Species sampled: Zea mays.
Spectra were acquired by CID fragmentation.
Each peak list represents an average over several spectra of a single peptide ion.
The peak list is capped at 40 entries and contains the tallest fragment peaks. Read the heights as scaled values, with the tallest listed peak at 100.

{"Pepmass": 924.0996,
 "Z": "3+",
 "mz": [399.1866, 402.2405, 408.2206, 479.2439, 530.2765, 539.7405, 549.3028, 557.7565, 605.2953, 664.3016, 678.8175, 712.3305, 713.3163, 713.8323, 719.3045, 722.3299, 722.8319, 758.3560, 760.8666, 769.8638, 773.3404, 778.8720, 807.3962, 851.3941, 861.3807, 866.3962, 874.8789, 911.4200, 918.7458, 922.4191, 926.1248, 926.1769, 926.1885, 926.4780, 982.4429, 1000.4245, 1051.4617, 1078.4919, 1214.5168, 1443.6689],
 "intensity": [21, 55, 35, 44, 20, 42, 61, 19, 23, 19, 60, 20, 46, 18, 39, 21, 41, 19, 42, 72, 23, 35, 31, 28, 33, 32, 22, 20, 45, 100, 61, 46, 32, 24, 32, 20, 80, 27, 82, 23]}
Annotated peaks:
- y(3) +VQR, 402.24
- y(4) +F, 549.30
- y(6) +EE, 807.40
- y(7) +D, 922.42
- y(8) +E, 1051.46
- y(9) +Y, 1214.52
- y(10)++ +L, 664.30
- b(10)++, 557.76
- b(12)++ +IE, 678.82
- b(13) +S, 1443.67
- b(13)++, 722.33
- b(14)++ +L, 778.87
- b(17)++ +YED, 982.44
- y(17)-NH3++, 1000.42
- b(11)-H2O++, 605.30
- b(13)-H2O++, 713.32
- b(14)-H2O++, 769.86
- b(15)-H2O++, 851.39
Candidates: {"WHEISTSVSSIESLYEDEEFVQR": "90%"}
Formula: C122H180N30O44
Intensity explained: 53%
Cleavages seen: 9 of 22